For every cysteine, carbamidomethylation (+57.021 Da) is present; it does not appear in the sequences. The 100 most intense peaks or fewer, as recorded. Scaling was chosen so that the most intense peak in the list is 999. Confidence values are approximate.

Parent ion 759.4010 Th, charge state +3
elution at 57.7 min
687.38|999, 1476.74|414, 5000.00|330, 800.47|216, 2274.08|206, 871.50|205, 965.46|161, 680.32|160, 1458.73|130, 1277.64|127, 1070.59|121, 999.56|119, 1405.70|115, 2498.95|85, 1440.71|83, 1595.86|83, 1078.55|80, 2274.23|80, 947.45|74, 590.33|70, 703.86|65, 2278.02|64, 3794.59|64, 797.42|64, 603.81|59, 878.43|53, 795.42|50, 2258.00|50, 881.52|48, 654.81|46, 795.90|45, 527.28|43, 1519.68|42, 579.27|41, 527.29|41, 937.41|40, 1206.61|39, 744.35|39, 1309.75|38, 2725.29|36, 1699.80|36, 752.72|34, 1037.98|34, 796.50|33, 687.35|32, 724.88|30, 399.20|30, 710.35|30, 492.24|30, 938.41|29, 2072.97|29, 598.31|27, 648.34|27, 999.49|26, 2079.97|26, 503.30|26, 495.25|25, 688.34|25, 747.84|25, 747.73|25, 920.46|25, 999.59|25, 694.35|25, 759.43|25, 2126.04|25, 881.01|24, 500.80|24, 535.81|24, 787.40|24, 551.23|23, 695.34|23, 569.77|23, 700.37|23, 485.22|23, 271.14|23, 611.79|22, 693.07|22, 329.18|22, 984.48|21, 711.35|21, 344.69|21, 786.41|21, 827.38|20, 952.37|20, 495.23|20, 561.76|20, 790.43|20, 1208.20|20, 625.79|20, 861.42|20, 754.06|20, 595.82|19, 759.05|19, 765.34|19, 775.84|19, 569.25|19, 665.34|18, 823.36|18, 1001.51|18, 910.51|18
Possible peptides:
1) KSEFSTPTSIQAQAIPSALSGR - 99%
Mods: none; Calculated mass: 2275.1808 Da; Precursor error: +0.2 ppm; Bonds covered: 13 of 21; Protein: RNA helicase (XAT740_LOCUS44919, A0A815YV78); Residues the ladder does not order: K1-F4, P7-T8, A18-R22
Peak identities:
ion	m/z
y5+	503.30
y6+	590.33
y7+	687.38
y8+	800.47
y9+	871.50
y10+	999.56
y11+	1070.59
y11++	535.81
b4+	492.24
b5+	579.27
b6+	680.32
b8+	878.43
b9+	965.46
b10+	1078.55
b11+	1206.61
b11++	603.81
b12+	1277.64
b13+	1405.70
b14+	1476.74
b15++	795.42
y11-NH3++	527.29
y16-NH3++	790.43
b9-H2O+	947.45
b13-H2O++	694.35
b14-H2O+	1458.73
b15-H2O++	786.41
internal AQA	271.14
internal SIQ	329.18

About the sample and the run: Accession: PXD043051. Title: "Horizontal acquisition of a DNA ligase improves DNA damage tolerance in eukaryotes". Sample from Adineta vaga. Recorded for this sample: material: whole animal soluble protein extract. Peptides were produced with trypsin as the protease. The spectra were recorded on timsTOF Pro.